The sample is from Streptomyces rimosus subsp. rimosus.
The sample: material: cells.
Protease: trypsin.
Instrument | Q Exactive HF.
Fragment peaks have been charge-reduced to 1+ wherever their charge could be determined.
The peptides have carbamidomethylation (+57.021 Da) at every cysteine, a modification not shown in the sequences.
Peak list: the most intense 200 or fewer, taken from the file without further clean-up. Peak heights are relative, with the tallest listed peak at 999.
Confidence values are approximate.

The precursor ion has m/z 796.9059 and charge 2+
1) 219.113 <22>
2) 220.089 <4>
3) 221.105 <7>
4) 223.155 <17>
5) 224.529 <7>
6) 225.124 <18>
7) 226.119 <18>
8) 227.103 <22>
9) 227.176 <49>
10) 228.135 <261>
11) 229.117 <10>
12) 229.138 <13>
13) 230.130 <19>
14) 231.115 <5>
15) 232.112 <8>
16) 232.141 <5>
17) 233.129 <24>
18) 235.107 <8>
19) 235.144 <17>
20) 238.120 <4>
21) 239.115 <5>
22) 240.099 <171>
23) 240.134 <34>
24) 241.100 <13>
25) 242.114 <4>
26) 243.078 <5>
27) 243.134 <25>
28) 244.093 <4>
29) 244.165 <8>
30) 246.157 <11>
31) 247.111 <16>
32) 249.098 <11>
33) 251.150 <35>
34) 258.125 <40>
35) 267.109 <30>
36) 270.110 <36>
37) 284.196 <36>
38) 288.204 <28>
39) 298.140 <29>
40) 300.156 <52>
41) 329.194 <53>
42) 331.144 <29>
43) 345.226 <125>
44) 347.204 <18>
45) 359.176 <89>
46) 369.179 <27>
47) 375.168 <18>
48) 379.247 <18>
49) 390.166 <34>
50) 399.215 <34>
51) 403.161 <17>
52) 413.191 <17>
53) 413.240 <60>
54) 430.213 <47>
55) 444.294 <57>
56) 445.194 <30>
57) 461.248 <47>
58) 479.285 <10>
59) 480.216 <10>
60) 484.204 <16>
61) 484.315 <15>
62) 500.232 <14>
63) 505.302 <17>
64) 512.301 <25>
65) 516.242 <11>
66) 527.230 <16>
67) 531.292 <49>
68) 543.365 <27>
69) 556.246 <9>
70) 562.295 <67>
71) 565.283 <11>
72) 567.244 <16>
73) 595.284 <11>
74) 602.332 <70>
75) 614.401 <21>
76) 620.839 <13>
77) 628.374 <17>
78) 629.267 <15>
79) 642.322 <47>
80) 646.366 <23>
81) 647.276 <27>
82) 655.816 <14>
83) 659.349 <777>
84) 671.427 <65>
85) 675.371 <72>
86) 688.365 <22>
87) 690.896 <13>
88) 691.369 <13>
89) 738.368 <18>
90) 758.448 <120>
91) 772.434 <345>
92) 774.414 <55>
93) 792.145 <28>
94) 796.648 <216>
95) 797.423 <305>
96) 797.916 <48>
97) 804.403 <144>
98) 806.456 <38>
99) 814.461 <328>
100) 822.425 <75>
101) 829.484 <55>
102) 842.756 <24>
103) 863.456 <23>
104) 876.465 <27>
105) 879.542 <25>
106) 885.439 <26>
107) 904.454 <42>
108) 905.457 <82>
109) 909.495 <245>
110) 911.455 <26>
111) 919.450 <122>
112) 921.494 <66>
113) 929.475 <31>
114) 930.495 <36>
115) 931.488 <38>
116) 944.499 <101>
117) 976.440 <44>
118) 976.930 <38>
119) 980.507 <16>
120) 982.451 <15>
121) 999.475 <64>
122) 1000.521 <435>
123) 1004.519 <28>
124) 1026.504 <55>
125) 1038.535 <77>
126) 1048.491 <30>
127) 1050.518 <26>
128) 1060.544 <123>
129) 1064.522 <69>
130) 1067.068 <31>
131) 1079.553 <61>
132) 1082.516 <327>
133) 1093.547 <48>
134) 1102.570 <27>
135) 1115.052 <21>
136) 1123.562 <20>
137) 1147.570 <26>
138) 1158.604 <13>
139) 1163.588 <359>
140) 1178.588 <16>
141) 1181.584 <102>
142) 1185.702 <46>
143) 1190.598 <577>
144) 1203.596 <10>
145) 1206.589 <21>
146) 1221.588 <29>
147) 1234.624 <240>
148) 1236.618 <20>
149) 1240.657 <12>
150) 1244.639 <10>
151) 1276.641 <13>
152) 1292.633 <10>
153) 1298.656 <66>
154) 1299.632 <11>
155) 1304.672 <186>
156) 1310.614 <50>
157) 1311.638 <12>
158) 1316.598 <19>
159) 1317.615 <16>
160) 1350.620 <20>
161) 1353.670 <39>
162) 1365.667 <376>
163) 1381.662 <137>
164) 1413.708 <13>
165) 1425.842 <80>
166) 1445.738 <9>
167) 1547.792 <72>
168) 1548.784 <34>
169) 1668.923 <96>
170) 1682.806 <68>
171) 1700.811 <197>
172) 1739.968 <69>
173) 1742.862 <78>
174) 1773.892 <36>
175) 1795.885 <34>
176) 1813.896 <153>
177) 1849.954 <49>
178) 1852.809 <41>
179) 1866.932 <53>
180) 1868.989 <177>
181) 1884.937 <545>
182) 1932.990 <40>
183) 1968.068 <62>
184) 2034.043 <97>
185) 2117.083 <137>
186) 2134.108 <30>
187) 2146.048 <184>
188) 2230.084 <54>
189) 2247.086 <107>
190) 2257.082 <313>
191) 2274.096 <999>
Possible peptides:
- VQMAYGEPAWLATR, weak, 55%
Observed mass: 1591.797 Da
Peaks accounted for:
- 228.135: b(2)
- 229.138: b(2) iso1
- 329.194: y(3)-H2O
- 347.204: y(3)
- 359.176: b(3)
- 413.191: b(4)-NH3
- 430.213: b(4)
- 646.366: y(5)
- 738.368: y(13)-H2O(2+)
- 814.461: y(7)
- 1000.521: y(9)
- 1163.588: y(10)
- 1234.624: y(11)
- 1299.632: b(12)-H2O
- 1365.667: y(12)